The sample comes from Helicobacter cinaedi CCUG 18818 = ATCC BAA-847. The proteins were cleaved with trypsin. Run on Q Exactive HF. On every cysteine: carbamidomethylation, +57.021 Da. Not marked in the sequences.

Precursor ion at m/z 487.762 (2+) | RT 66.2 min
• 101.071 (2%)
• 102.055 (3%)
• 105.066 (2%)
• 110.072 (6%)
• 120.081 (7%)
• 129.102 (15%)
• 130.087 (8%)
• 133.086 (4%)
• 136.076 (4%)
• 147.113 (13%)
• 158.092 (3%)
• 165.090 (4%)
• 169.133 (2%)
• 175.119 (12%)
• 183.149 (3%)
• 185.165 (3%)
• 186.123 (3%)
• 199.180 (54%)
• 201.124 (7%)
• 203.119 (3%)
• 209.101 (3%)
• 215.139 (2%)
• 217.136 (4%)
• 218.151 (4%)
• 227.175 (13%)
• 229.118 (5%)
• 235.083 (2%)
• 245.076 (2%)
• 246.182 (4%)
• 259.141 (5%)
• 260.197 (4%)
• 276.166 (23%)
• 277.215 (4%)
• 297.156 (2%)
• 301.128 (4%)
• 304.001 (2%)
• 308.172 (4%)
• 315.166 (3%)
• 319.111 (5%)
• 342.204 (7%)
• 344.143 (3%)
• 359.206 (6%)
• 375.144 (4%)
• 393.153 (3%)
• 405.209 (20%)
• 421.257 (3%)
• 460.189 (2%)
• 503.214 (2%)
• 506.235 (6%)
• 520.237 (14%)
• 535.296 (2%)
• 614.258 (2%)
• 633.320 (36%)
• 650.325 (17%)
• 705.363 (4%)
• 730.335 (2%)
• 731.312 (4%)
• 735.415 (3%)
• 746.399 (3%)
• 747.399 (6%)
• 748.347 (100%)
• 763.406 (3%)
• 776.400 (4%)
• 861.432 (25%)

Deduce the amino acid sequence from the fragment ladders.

The precursor is at m/z 487.762, its charge is 2+, and its neutral mass is 973.509 Da.

y series, reading in from the C-terminus, initial value water plus a proton (19.018):
y1 175.119: +156.101 = R
y2 276.166: +101.047 = T
y3 405.209: +129.043 = E
y4 520.237: +115.028 = D
y5 633.320: +113.083 = L/I
y6 748.347: +115.027 = D
y7 861.432: +113.085 = L/I
Intact peptide (MH+) less the final y ion: 113.08 = L/I

Reading from the N-terminal end, the b series starts at a proton (1.007):
b2 227.175: +226.168 = a gap consistent with L/I + L/I
b3 342.204: +115.029 = D

So the match is LLDLDETR, and its mass works out to 973.508 Da. Telling L from I takes more than these masses.

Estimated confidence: 99%
Assignments: 102.055 = imm(E); 158.092 = y1-NH3; 175.119 = y1; 199.180 = a2; 201.124 = int LD-CO; 227.175 = b2; 229.118 = int LD; 245.076 = int DE; 259.141 = y2-NH3; 276.166 = y2; 342.204 = b3; 344.143 = int DLD; 405.209 = y3; 503.214 = y4-NH3; 520.237 = y4; 633.320 = y5; 730.335 = y6-H2O; 748.347 = y6; 861.432 = y7